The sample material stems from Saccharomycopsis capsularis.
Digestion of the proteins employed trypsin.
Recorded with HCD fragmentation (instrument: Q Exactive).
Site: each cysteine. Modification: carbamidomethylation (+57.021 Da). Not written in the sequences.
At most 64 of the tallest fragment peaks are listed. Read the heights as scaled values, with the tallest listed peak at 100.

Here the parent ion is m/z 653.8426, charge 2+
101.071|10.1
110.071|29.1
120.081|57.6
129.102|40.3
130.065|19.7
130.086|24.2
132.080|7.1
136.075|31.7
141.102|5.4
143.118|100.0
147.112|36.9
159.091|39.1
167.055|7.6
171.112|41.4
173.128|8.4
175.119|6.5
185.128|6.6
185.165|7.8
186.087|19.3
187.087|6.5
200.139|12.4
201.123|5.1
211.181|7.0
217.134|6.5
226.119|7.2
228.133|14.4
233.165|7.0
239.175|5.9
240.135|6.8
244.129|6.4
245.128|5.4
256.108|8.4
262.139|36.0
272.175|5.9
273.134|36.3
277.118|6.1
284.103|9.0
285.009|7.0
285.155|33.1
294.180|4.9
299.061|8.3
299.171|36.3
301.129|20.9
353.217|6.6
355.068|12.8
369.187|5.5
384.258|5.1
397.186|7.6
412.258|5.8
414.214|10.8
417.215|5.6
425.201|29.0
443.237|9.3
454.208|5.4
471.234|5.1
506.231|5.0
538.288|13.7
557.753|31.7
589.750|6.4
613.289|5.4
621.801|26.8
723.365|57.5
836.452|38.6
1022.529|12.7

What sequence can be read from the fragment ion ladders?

Neutral mass 1305.671 Da (precursor m/z 653.8426, 2+).

From the C-terminus, the y series, with water plus one proton (19.018) as its origin:
y1 147.112: +128.094 = K
y2 262.139: +115.027 = D
y3 425.201: +163.062 = Y
y4 538.288: +113.087 = L/I
y6 723.365: +185.077 = maybe A + N, or G + Q; order not shown
y7 836.452: +113.087 = L/I
y8 1022.529: +186.077 = W
Difference between MH+ and the last y ion: 284.15 = maybe Q + R; order not shown

The b series goes from the N-terminus, and its starting value is a proton (1.007):
b2 171.112: +170.105 = maybe A + V, or G + L/I; order not shown
b3 285.155: +114.043 = N
b4 471.234: +186.079 = W

What the steps support is <170.105>NWL<185.077>LYDK; they leave the rest open. Read L as L or I.

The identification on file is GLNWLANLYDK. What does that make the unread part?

GL weighs 170.106, for the gap of 170.105.
AN weighs 185.080, for the gap of 185.077.
The whole peptide comes to 1305.672 Da, against 1305.671 measured.

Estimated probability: 99%
Fragment matches: 143.12 -> a2; 723.37 -> y6; 171.11 -> b2; 129.10 -> y1-H2O; 159.09 -> imm(W); 836.45 -> y7; 147.11 -> y1; 299.17 -> int. LAN; 273.13 -> int. NW-CO; 262.14 -> y2; 285.16 -> b3; 136.08 -> imm(Y); 425.20 -> y3; 130.09 -> y1-NH3; 301.13 -> int. NW; 186.09 -> int. AN; 228.13 -> int. LN; 538.29 -> y4; 1022.53 -> y8; 200.14 -> int. LN-CO; 414.21 -> int. LNW; 443.24 -> a4; 185.13 -> int. LA; 244.13 -> y2-H2O; 412.26 -> int. LANL; 454.21 -> b4-NH3; 471.23 -> b4